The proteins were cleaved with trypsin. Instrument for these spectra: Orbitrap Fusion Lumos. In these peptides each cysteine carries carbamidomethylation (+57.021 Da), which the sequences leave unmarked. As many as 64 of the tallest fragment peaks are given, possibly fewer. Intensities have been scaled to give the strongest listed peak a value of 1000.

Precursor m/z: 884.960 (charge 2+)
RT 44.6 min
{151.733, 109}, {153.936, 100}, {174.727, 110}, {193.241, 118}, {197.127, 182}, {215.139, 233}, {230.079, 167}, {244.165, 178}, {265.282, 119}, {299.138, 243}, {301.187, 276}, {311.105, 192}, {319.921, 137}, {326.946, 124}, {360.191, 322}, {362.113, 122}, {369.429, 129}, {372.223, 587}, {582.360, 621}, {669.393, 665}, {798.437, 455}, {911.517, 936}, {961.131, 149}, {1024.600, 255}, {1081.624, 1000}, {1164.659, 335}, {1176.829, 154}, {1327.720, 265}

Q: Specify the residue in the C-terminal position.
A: Lysine (K).

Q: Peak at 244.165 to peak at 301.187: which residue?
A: Between the peaks lies a gap of 57.022, matching glycine (G), for which the residue mass is 57.021.

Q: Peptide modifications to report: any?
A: Yes, it is modified: oxidation on M5.

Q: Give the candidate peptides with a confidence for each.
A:
  LTYYM[+15.9949]GLLESPIAGPK (99%)

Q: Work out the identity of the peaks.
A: [(197.127, "b2-H2O"), (215.139, "b2"), (244.165, "y2"), (301.187, "y3"), (311.105, "int YM[+15.9949]"), (360.191, "b3-H2O"), (372.223, "y4"), (582.360, "y6"), (669.393, "y7"), (798.437, "y8"), (911.517, "y9"), (1024.600, "y10"), (1081.624, "y11"), (1164.659, "y12-CH4SO"), (1327.720, "y13-CH4SO")]

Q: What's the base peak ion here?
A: That peak, m/z 1081.624, is y11: the last 11 residues (GLLESPIAGPK), charge 1+.

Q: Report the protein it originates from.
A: Biopolymer transporter ExbD (Fjoh_0491, A5FMP2), residues 88 to 103.

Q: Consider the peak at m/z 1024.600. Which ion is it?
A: m/z: 1024.600 | Ion: y10 | Description: the last 10 residues (LLESPIAGPK), charge 1+